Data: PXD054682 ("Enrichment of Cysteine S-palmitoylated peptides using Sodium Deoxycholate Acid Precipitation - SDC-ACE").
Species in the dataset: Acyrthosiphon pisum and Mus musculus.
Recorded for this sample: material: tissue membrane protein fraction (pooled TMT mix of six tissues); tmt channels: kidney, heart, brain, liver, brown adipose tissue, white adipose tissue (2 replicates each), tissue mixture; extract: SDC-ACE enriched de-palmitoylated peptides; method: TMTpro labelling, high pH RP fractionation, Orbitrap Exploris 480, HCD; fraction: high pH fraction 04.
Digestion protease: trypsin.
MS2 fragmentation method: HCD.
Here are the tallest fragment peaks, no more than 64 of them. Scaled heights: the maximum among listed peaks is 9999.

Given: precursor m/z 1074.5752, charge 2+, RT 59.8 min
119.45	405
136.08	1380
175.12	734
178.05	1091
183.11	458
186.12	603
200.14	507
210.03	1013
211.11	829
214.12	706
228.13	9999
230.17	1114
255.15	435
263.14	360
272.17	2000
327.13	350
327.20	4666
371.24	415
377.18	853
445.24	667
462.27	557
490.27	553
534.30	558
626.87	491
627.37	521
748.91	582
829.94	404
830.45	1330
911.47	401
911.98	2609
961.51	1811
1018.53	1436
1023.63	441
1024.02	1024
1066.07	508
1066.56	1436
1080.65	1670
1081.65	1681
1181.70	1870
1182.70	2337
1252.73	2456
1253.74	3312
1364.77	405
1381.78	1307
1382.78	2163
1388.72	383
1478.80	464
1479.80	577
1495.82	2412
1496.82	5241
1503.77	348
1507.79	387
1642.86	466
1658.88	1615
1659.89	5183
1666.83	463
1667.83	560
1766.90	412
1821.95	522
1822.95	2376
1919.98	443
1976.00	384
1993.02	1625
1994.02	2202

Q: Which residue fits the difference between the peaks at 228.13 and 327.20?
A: The difference is 99.07, which corresponds to valine (V), residue mass 99.07.

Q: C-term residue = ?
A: R (arginine).

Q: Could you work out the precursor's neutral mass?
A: That works out to 2147.136 Da: (m/z − 1.00728) × 2.

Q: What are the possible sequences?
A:
- INVYYNEATGGK(tmtpro)YVPR (0.99)

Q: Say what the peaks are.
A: 136.08 immonium Y, 175.12 y1, 186.12 internal NV-CO, 200.14 a2, 211.11 b2-NH3, 214.12 internal NV, 228.13 b2, 255.15 y2-NH3, 263.14 internal VY, 272.17 y2, 327.13 internal YY, 327.20 b3, 371.24 y3, 377.18 internal NVY, 462.27 a4, 490.27 b4, 534.30 y4, 626.87 y9^2, 627.37 y9^2 13C, 829.94 y12^2, 911.47 y13^2, 1023.63 y6, 1080.65 y7, 1081.65 y7 13C, 1181.70 y8, 1182.70 y8 13C, 1252.73 y9, 1253.74 y9 13C, 1381.78 y10, 1382.78 y10 13C, 1478.80 y11-NH3, 1479.80 y11-NH3 13C, 1495.82 y11, 1658.88 y12, 1821.95 y13

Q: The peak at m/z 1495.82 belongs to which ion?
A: The identity of the m/z 1495.82 peak is y11: the last 11 residues (NEATGGKYVPR), charge 1+.

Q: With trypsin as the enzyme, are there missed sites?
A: 1 found, after K12.

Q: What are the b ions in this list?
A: b2, b3 and b4.

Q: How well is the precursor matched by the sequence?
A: Calculation gives m/z 1074.5741, hence an error of +1.0 ppm.